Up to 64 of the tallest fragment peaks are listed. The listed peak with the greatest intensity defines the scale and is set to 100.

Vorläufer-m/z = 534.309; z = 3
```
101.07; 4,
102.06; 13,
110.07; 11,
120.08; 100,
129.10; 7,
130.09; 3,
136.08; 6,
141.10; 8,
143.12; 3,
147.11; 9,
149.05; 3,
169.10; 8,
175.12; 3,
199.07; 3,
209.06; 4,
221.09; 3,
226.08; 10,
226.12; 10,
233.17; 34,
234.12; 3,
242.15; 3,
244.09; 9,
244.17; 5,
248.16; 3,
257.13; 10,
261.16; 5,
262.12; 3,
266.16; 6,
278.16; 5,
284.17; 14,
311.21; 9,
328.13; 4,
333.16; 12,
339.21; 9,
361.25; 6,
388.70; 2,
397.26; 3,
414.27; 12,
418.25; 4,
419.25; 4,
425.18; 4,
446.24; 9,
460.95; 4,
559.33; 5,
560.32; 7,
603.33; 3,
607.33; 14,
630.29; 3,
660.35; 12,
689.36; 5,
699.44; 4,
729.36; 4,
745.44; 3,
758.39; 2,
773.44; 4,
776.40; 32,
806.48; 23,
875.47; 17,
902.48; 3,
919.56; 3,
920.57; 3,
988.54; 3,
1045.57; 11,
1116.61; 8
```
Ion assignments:
- Imm-E, 102.06
- Imm-F, 120.08
- y1-H2O, 129.10
- y1-NH3, 130.09
- y1, 147.11
- y4, 414.27
- b5, 603.33
- b6, 660.35
- y7, 699.44
- a7, 745.44
- b7, 773.44
- b8, 902.48
Candidates:
1. RFGLEGLESVVPGIK	probable, 90%
Formula: C73H121N19O21
Theoretical neutral mass: 1599.8984 Da
Share of listed intensity explained: 31%
Backbone bonds with an ion: 6 of 14
Neutral mass: 1599.905 Da

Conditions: Species: Saccharomyces cerevisiae. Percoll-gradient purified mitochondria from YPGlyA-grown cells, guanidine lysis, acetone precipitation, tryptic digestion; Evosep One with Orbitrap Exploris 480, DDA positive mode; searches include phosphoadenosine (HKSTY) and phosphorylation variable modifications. Conditions of this sample: material: mitochondria; genotype: wild type; method: Orbitrap Exploris 480, DDA positive mode. Proteins were proteolysed with trypsin. Ions fragmented via HCD.